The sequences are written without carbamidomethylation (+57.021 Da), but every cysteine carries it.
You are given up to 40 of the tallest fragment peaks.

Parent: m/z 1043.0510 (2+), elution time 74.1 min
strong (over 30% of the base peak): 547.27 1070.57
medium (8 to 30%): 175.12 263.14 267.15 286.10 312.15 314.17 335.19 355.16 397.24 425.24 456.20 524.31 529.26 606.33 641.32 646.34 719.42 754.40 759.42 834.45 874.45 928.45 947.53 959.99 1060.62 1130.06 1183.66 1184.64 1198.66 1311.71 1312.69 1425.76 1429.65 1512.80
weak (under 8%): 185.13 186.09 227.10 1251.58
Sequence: VASESVSLELPVDIVPDSTK, 99%
Elemental formula: C91H153N21O34
Theoretical neutral mass: 2084.0889 Da
Precursor error: -0.7 ppm
Backbone bonds with an ion: 10 of 19
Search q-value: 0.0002
Neutral mass: 2084.087 Da
Peak identities: y3 (335.19), y5 (547.27), y6 (646.34), y7 (759.42), y8 (874.45), y10 (1070.57), y11 (1183.66), y12 (1312.69), y13 (1425.76), y14 (1512.80), y5-H2O (529.26), b5-H2O (456.20), internal PVD (312.15), internal LPVD (425.24), internal PVDIV (524.31)

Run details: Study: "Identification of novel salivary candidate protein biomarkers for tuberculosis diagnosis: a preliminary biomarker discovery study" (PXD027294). Sample species: Homo sapiens. Conditions of this sample: material: saliva. Digestion was done with trypsin. The spectra come from Q Exactive, and fragmentation was by HCD.